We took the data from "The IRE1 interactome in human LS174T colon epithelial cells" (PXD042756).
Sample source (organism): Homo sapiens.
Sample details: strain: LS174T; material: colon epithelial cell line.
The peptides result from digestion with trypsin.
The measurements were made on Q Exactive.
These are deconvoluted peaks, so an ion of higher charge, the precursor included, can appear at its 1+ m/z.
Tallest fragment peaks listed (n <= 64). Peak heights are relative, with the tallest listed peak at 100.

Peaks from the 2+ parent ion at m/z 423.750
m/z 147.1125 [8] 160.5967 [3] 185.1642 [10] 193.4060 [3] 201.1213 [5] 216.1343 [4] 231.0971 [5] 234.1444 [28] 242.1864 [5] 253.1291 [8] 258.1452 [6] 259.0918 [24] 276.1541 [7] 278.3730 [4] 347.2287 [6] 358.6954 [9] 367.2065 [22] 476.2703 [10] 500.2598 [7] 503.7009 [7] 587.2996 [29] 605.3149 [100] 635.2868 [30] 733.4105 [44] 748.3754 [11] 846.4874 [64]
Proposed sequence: LKEEISK
Reliability: fairly confident
Other possibilities: none in contention
Elemental formula: C37H67N9O13; Theoretical neutral mass: 845.4858 Da; Explained intensity: 80%; Bonds covered: 6 of 6; Measured neutral mass: 845.485 Da
Fragment annotation: 147.1125: y1 | 201.1213: internal-IS | 216.1343: y2-H2O | 231.0971: internal-EE-CO | 234.1444: y2 | 242.1864: b2 | 258.1452: internal-KE | 259.0918: internal-EE | 347.2287: y3 | 358.6954: y6-NH3 2+ | 367.2065: y6 2+ | 476.2703: y4 | 587.2996: y5-H2O | 605.3149: y5 | 733.4105: y6 | 846.4874: precursor